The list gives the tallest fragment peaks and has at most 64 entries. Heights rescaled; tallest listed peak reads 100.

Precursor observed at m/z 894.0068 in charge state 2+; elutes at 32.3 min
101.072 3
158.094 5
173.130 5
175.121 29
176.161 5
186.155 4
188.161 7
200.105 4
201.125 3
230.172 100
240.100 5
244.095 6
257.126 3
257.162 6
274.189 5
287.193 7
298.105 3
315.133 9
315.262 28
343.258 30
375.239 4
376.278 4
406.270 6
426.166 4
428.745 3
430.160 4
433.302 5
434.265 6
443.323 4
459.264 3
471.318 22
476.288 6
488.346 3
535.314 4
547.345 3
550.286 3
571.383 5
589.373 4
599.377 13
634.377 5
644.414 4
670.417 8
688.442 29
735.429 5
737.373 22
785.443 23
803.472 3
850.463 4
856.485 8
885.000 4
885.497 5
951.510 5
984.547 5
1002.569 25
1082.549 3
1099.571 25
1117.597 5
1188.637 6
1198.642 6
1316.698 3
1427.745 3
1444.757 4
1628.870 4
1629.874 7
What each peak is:
101.072	immonium Q
158.094	y1-NH3
173.130	internal TV-CO
175.121	y1
200.105	internal QA
201.125	internal TV
230.172	cleaved tag
244.095	internal QD
257.126	internal QQ
257.162	y2-NH3
274.189	y2
315.133	internal QAD
315.262	a1
343.258	b1
375.239	y3
430.160	internal DAQD
443.323	a2
459.264	y4-NH3
471.318	b2
476.288	y4
571.383	a3
589.373	y5
599.377	b3
670.417	b4
688.442	y6
785.443	b5
803.472	y7
856.485	b6
885.000	prec-H2O^2
885.497	prec-NH3^2
984.547	b7
1002.569	y9
1082.549	b8-NH3
1099.571	b8
1117.597	y10
1188.637	y11
1198.642	b9
1316.698	y12
1444.757	y13
Assignment: (tmt)-IQQADAQDVITTVR
Est. probability: 0.99
Chemical formula: C73[13C]4H132N21[15N]O26 | Mass error: +11.3 ppm | Explained intensity: 78% | Cleavages seen: 13 of 13 | Observed mass: 1785.999 Da

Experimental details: Proteins were proteolysed with trypsin. Ion dissociation was performed by HCD.